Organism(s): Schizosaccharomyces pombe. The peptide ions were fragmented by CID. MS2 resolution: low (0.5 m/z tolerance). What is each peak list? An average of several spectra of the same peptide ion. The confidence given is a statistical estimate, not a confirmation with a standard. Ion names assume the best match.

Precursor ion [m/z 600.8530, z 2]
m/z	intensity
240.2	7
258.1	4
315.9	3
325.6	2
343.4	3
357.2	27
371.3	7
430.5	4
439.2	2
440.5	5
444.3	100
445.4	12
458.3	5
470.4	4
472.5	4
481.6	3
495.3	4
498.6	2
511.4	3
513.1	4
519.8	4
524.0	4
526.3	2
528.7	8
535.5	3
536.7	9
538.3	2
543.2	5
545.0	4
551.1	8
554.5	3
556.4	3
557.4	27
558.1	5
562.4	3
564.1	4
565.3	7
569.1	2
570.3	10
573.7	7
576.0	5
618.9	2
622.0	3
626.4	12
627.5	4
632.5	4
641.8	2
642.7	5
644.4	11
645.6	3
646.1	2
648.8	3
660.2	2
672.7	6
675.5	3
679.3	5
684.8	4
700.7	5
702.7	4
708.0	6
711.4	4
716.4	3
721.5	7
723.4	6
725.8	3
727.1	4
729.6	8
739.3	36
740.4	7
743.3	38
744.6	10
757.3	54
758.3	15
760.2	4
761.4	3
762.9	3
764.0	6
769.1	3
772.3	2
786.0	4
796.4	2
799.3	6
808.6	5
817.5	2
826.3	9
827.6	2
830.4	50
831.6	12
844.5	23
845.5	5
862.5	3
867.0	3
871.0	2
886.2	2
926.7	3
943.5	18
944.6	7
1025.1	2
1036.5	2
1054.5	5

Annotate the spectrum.
  258.1 b3
  357.2 y3
  371.3 b4
  444.3 y4
  445.4 y4 iso1
  458.3 b5
  528.7 y9 2+
  557.4 y5
  626.4 b6-H2O
  627.5 b6-H2O iso1
  644.4 b6
  645.6 b6 iso1
  739.3 b7-H2O
  740.4 b7-H2O iso1
  743.3 y6
  757.3 b7
  758.3 b7 iso1
  826.3 b8-H2O
  830.4 y7
  831.6 y7 iso1
  844.5 b8
  845.5 b8 iso1
  943.5 y8
  944.6 y8 iso1
  1036.5 b10-H2O
  1054.5 b10

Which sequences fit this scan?
GSILSWISPLK (prob. 0.99)

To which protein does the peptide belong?
Uncharacterized protein C115.02c (SPBC115.02c, O42895), residues 87 to 97.

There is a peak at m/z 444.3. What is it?
The m/z 444.3 peak is y4, meaning the last 4 residues (SPLK), charge 1+.